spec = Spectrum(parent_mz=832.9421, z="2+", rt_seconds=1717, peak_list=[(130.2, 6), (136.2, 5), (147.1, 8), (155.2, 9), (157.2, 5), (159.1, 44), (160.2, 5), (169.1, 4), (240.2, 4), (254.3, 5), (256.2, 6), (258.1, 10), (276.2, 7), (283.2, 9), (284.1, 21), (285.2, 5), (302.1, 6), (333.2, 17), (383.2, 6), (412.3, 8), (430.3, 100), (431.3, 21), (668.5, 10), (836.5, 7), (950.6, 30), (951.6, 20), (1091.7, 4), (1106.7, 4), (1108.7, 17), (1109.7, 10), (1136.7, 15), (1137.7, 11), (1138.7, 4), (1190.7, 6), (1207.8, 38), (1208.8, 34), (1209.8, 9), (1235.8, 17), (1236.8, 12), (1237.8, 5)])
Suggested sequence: RPEIATPANWVPGEK
Chance of being right: 99%
Molecular formula: C75H117N21O22
Theoretical neutral mass: 1663.8682 Da
Precursor mass error: +0.9 ppm
Explained intensity: 73%
Protein match: 1-Cys peroxiredoxin (551975, A0A7M6UVD3)
Protein positions: 168-182
Protein's organism: Apis mellifera
Observed mass: 1663.870 Da
Stretches of unproven order: R1-P2, I4-T6, P7-A8
Peak identities: 430.3 [y4+] | 159.1 [immonium W] | 1207.8 [a11+] | 950.6 [b9+] | 431.3 [y4+ M+1] | 951.6 [b9+ M+1] | 1235.8 [b11+] | 1108.7 [a10+] | 333.2 [y3+] | 1136.7 [b10+] | 1236.8 [b11+ M+1] | 1137.7 [b10+ M+1] | 258.1 [y2-H2O+] | 668.5 [b6+] | 147.1 [y1+] | 412.3 [y4-H2O+] | 836.5 [b8+] | 276.2 [y2+] | 383.2 [b3+] | 130.2 [y1-NH3+] | 254.3 [b2+]

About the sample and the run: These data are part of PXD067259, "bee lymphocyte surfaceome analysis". The sample is from Apis mellifera. Sample conditions: material: hemocytes; extract: cell-surface tryptic shaving peptides. Enzyme used for proteolysis: trypsin. Instrument = Orbitrap Exploris 240; fragmentation = HCD. Fragment m/z values are accurate only to about 0.5.